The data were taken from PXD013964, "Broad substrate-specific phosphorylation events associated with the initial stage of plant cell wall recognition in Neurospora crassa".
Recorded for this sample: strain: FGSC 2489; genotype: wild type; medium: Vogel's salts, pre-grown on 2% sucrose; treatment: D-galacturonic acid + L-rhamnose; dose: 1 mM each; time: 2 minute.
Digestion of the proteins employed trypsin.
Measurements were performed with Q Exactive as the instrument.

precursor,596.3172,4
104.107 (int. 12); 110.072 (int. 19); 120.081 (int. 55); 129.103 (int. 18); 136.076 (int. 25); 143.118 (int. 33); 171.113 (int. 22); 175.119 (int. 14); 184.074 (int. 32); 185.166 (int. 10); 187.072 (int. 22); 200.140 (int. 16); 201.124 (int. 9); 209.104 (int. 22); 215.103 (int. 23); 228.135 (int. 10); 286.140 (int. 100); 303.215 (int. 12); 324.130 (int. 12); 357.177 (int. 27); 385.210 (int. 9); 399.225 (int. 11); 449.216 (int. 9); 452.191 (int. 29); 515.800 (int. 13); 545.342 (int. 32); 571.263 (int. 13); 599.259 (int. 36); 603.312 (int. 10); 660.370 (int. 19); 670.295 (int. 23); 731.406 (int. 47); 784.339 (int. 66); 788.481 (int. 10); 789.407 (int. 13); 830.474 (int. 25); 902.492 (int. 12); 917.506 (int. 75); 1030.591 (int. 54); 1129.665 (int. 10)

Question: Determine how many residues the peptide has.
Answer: Residues: 22.

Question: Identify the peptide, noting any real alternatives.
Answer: AHDQFANIAVDAVLSVADLERK
Match probability: 0.99

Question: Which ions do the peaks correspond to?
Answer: y2 (303.22); y4 (545.34); y5 (660.37); y6 (731.41); y7 (830.47); y8 (917.51); y9 (1030.59); y9++ (515.80); y10 (1129.67); b2 (209.10); b3 (324.13); b4 (452.19); b5 (599.26); b6 (670.30); b7 (784.34); b8++ (449.22); y1-H2O (129.10); a5 (571.26); internal-AV-CO (143.12); internal-AV (171.11); internal-DA (187.07); internal-NI-CO (200.14); internal-LS (201.12); internal-VD (215.10); internal-NI (228.14); internal-AVD (286.14); internal-AVDA (357.18); internal-VDAV (385.21); internal-IAVD (399.23); H immonium (110.07); F immonium (120.08)